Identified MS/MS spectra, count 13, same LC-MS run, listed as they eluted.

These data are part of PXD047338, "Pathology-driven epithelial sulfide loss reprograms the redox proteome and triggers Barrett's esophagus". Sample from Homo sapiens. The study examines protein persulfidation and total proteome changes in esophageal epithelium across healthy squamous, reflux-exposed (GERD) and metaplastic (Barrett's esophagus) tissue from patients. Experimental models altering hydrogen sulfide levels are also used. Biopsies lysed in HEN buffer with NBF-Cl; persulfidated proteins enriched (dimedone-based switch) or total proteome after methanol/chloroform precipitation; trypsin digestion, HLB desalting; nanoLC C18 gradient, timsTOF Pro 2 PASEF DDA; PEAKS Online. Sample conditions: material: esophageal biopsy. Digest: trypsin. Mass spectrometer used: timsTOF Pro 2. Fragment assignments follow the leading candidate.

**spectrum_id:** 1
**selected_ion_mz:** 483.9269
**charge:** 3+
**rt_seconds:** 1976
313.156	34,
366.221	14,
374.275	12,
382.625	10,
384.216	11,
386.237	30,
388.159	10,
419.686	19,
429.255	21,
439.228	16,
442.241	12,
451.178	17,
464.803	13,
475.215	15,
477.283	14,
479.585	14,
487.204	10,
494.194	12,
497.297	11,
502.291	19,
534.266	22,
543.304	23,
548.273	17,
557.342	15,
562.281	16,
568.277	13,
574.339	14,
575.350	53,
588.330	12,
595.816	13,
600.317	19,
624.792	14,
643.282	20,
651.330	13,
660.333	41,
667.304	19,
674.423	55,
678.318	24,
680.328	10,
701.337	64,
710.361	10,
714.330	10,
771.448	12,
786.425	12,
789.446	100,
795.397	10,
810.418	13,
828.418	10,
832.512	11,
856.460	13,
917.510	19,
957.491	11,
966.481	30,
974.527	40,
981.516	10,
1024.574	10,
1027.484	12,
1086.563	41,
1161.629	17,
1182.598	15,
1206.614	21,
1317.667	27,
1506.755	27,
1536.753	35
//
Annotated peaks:
- y3, 374.275
- y5, 575.350
- y6, 674.423
- y7, 789.446
- y8, 917.510
- y9, 974.527
- y5-H2O, 557.342
- y7-H2O, 771.448
- y9-NH3, 957.491
- y12-NH3++, 660.333
Plausible peptides: {"LFSQGQDVSNKVK": "99%"}

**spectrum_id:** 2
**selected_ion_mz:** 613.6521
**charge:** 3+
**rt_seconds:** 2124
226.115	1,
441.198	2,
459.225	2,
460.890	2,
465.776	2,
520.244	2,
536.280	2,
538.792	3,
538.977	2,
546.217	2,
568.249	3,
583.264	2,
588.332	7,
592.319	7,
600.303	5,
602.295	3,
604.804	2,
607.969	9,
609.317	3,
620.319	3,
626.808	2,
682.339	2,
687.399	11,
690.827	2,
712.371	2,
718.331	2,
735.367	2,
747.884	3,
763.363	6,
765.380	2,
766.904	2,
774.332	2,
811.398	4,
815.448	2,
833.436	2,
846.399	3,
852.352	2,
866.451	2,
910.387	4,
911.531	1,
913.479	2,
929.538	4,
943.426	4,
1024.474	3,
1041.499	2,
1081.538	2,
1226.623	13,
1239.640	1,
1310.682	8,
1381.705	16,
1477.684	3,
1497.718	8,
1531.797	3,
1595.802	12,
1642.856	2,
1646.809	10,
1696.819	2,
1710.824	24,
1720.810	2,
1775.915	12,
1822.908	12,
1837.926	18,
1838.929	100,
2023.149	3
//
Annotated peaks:
- y5, 588.332
- y6, 687.399
- y8, 929.538
- y9++, 538.792
- y10, 1239.640
- y10++, 620.319
- y11, 1310.682
- y12, 1381.705
- y14, 1595.802
- y15, 1710.824
- b6, 600.303
- b7, 763.363
- b8, 910.387
- b12++, 690.827
- b14++, 811.398
- y8-H2O, 911.531
- y14-CH4SO, 1531.797
- b2-H2O, 226.115
- b4-NH3, 441.198
- b6-NH3, 583.264
- b8-CH4SO, 846.399
- b10-NH3++, 568.249
- a7, 735.367
- precursor-NH3+++, 607.969
- precursor, 1838.929
Plausible peptides: {"KDVDAAYM(+15.99)NKVELQAK": "99%"}

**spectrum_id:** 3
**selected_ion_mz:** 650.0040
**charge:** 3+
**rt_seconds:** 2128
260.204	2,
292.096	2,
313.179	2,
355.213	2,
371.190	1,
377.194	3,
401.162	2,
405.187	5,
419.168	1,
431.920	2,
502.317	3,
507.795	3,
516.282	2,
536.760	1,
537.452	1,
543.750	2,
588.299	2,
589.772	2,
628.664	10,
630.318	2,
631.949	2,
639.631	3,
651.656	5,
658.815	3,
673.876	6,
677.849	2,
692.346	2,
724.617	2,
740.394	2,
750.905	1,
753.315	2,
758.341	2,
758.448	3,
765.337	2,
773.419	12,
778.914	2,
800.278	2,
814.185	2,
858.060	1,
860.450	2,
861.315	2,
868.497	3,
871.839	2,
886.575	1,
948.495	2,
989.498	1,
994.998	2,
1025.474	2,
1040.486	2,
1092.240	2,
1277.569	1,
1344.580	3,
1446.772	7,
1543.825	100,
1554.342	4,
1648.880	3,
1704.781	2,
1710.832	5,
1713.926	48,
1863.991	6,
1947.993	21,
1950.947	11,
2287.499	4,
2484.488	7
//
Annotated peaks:
- y4, 502.317
- y7, 886.575
- y12, 1446.772
- y13, 1543.825
- y15, 1713.926
- b3, 292.096
- b4, 405.187
- precursor, 1947.993
- int. QEI, 371.190
- int. PTSD, 401.162
Plausible peptides: {"SM(+15.99)GLPTSDEQKKQEILK": "90%"}

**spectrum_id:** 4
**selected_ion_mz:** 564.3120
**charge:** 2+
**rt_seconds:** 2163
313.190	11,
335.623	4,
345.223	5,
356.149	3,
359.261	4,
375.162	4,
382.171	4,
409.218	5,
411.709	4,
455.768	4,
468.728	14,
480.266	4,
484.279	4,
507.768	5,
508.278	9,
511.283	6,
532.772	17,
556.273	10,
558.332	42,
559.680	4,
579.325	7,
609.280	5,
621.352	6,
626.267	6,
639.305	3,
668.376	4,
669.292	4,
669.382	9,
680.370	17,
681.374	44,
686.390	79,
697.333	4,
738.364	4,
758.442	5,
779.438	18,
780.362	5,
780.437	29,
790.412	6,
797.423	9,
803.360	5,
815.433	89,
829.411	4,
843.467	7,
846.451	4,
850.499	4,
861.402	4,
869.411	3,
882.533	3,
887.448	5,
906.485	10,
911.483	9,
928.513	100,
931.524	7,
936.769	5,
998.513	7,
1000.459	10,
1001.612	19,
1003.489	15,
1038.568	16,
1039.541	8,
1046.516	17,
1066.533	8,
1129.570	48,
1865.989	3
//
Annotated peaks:
- y3, 345.223
- y6, 558.332
- y7, 686.390
- y8, 815.433
- y9, 928.513
- y8-H2O, 797.423
- y9-NH3, 911.483
- y10-H2O, 1038.568
- y10-NH3, 1039.541
Plausible peptides: {"AQLEQGGVGIR": "99%"}
Looks chimeric with: GAAM(+15.99)VTAVAYR/2 at m/z 563.29, with y3 409.218, y5 579.325, y6 680.370, y7 779.438

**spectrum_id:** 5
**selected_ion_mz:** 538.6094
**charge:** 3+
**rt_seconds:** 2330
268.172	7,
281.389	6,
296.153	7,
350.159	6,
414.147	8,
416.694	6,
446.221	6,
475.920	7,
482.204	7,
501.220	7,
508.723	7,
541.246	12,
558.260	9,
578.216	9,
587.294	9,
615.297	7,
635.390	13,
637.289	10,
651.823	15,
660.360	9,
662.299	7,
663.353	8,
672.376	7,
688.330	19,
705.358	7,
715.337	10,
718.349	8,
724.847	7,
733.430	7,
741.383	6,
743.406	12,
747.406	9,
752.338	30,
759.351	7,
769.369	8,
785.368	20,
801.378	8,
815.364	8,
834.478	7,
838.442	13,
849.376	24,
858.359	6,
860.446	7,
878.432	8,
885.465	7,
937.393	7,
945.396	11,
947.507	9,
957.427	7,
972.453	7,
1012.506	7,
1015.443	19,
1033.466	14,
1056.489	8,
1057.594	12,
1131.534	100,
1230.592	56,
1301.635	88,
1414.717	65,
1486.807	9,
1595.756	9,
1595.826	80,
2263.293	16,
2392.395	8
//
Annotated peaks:
- y6++, 416.694
- y9, 1131.534
- y10, 1230.592
- y11, 1301.635
- y12, 1414.717
- y4-NH3, 558.260
- y6-NH3, 815.364
- y8-NH3, 1015.443
- b3-NH3, 296.153
- b7-H2O, 635.390
Plausible peptides: {"QALAVVAEQEREDR": "90%"}

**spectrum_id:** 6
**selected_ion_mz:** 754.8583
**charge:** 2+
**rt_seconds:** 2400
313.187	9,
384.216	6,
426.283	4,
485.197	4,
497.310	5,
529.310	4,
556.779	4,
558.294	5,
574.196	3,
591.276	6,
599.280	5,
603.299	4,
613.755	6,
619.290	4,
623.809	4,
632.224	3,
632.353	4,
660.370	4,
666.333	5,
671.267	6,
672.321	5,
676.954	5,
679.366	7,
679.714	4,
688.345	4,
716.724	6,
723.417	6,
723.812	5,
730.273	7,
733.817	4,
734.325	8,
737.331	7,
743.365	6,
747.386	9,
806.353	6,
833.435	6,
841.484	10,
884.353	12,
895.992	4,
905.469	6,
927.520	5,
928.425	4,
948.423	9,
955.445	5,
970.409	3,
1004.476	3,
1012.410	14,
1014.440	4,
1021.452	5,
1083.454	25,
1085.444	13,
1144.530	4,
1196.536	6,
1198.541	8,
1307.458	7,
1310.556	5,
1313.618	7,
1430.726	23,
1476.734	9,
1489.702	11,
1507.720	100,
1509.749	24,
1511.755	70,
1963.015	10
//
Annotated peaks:
- y7, 737.331
- y8, 884.353
- y9, 1012.410
- y10, 1083.454
- y11, 1196.536
- b3, 313.187
- b5, 497.310
- y9-CH4SO, 948.423
Plausible peptides: {"AQLLAQM(+15.99)DVSM(+15.99)GGR": "90%"}

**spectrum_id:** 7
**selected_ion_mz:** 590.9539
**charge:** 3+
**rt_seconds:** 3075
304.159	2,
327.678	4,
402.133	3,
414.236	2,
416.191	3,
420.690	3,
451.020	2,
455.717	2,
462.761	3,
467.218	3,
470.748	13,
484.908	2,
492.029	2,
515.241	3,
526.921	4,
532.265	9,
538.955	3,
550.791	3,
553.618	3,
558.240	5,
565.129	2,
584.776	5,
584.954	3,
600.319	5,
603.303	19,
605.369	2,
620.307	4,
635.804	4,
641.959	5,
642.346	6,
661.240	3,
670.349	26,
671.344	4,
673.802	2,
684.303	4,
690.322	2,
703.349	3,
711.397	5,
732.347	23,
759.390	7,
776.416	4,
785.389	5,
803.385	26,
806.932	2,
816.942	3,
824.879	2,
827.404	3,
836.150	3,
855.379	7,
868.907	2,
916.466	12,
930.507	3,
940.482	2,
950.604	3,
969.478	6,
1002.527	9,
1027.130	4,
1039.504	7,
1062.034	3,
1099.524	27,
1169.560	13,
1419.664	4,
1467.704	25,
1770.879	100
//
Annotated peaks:
- y2, 304.159
- y4, 532.265
- y5, 603.303
- y6, 732.347
- y7, 803.385
- y8, 916.466
- b7, 855.379
- b9, 1039.504
- b10++, 584.776
- b11++, 620.307
- b13, 1467.704
- y4-NH3, 515.241
- y7-H2O, 785.389
- precursor-H2O+++, 584.954
Plausible peptides: {"DKRNPDELAEALDER": "90%"}

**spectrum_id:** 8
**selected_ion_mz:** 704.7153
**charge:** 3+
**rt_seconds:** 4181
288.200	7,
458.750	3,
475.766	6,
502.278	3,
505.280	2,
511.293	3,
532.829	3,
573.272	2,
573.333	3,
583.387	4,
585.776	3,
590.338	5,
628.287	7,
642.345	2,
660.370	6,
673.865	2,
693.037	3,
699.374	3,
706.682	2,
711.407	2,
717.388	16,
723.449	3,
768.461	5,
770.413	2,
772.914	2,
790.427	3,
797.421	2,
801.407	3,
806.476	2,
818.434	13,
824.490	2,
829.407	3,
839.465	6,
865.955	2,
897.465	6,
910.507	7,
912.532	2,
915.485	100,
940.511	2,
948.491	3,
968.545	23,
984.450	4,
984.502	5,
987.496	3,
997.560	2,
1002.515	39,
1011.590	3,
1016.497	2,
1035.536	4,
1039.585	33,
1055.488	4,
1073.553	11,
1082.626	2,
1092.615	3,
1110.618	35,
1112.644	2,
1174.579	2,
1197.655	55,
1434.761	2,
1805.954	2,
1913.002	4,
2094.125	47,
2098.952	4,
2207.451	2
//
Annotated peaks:
- y2, 288.200
- y5, 573.333
- y6, 660.370
- y7, 717.388
- y8, 818.434
- y9, 915.485
- y10, 1002.515
- y11, 1073.553
- b5, 583.387
- b8, 824.490
- b10, 968.545
- b11, 1039.585
- b12, 1110.618
- b13, 1197.655
- b17++, 770.413
- y6-H2O, 642.345
- y7-H2O, 699.374
- y8-NH3, 801.407
- y9-H2O, 897.465
- y10-H2O, 984.502
- b8-H2O, 806.476
- b10-H2O++, 475.766
- b11-H2O++, 511.293
- b12-H2O, 1092.615
- b16-H2O, 1434.761
- b18-NH3++, 797.421
- a11, 1011.590
- a12, 1082.626
Plausible peptides: {"TVIRLPSGSGAASPTGSAVDIR": "99%"}

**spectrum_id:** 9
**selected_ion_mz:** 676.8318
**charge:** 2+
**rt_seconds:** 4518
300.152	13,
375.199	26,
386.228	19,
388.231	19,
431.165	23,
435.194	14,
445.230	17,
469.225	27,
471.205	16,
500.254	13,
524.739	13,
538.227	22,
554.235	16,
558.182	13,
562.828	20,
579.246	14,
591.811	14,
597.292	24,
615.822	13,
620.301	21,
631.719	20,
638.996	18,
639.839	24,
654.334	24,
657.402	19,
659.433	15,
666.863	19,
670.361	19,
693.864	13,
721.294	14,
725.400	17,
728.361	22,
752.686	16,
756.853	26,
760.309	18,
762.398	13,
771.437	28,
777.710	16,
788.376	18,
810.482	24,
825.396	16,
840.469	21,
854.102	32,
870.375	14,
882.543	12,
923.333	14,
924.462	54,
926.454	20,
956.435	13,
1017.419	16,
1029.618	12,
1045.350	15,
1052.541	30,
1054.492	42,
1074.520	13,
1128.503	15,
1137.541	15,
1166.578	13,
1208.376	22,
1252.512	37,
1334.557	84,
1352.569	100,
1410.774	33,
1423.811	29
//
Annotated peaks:
- y3, 469.225
- y4, 597.292
- y6, 825.396
- y7, 924.462
- y9, 1166.578
- b3, 300.152
Plausible peptides: {"GEIEVDIQFM(+15.99)R": "90%"}

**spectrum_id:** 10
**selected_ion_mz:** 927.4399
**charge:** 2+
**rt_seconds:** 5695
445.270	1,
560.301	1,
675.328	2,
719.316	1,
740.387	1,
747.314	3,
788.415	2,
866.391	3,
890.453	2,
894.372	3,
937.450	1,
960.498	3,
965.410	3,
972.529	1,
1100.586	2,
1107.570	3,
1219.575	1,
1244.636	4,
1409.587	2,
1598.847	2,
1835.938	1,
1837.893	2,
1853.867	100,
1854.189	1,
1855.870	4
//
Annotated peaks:
- y4, 445.270
- y5, 560.301
- y9, 960.498
- y10, 1107.570
- y11, 1244.636
- b6, 747.314
- b7, 894.372
- b8, 965.410
- b12, 1409.587
- a6, 719.316
- precursor, 1853.867
Plausible peptides: {"(-17.03)-QYTSFHFASLEDVQAK": "90%"}

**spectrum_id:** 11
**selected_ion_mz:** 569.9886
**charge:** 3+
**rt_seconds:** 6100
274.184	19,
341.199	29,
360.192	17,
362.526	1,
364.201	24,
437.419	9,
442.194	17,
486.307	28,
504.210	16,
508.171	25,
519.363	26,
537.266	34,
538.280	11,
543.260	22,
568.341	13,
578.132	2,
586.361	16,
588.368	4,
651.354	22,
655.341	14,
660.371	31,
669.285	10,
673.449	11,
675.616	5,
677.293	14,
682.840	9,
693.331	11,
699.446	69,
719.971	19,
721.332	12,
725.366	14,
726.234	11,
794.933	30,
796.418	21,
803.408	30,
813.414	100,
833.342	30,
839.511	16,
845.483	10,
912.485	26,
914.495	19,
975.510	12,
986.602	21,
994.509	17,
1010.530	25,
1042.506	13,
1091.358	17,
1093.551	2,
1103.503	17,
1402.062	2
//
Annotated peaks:
- y6, 813.414
- y7, 912.485
- b6, 586.361
- b7, 699.446
- b6-H2O, 568.341
- int. PVY, 360.192
Plausible peptides: {"KASVVTLPVYLNFTR": "90%"}

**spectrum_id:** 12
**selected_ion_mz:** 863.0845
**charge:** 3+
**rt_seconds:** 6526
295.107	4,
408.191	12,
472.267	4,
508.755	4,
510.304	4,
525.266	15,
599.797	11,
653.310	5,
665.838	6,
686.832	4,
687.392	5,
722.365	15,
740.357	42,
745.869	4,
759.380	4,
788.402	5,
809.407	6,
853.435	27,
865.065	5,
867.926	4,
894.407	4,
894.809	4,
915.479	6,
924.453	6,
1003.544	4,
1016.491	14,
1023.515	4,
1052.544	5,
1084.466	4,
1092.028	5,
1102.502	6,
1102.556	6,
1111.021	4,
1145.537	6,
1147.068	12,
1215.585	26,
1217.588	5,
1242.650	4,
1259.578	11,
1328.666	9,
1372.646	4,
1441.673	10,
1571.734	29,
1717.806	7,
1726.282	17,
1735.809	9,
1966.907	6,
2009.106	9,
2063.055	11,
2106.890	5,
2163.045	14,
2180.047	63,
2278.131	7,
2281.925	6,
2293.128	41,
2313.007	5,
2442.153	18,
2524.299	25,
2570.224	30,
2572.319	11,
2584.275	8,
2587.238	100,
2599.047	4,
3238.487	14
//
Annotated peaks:
- y4, 525.266
- y5, 653.310
- y6, 740.357
- y7, 853.435
- y8, 1016.491
- y8++, 508.755
- y9, 1145.537
- y10, 1259.578
- y11, 1372.646
- y11++, 686.832
- y19, 2180.047
- y20, 2293.128
- y20++, 1147.068
- b2, 295.107
- b3, 408.191
- b10, 1102.502
- b11, 1215.585
- b12, 1328.666
- b14, 1571.734
- b15++, 867.926
- b16++, 924.453
- y19-NH3, 2163.045
- b10-H2O, 1084.466
- b15-NH3, 1717.806
- precursor, 2587.238
Plausible peptides: {"M(+15.99)FLGDNAHLSIINEYLSQSYQK": "90%"}

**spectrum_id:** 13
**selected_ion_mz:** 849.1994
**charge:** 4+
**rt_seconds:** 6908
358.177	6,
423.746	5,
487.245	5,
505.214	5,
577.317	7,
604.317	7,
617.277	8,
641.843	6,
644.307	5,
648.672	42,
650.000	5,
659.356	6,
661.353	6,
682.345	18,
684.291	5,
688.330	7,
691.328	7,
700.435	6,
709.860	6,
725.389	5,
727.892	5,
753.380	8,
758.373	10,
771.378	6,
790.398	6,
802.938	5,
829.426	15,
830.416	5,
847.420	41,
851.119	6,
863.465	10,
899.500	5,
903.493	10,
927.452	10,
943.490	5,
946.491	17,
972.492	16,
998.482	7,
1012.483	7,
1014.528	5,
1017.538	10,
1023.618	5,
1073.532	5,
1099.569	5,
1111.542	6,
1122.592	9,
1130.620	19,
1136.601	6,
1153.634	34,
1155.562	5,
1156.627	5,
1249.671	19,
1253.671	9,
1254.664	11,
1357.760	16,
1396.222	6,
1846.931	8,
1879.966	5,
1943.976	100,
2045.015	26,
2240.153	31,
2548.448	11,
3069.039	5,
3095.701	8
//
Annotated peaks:
- y6, 661.353
- y7, 790.398
- y8, 847.420
- y9, 946.491
- y10, 1017.538
- y11, 1130.620
- y19, 1846.931
- y20, 1943.976
- y20++, 972.492
- y20+++, 648.672
- y21, 2045.015
- y21+++, 682.345
- b8, 943.490
- b10, 1153.634
- b10++, 577.317
- b15++, 802.938
- y20-CH4SO, 1879.966
- b6-H2O++, 358.177
- b7-NH3, 829.426
- b10-NH3, 1136.601
Plausible peptides: {"QGLYDRLPPLPVTPGM(+15.99)EGAGVVIAVGEGVSDRK": "90%"}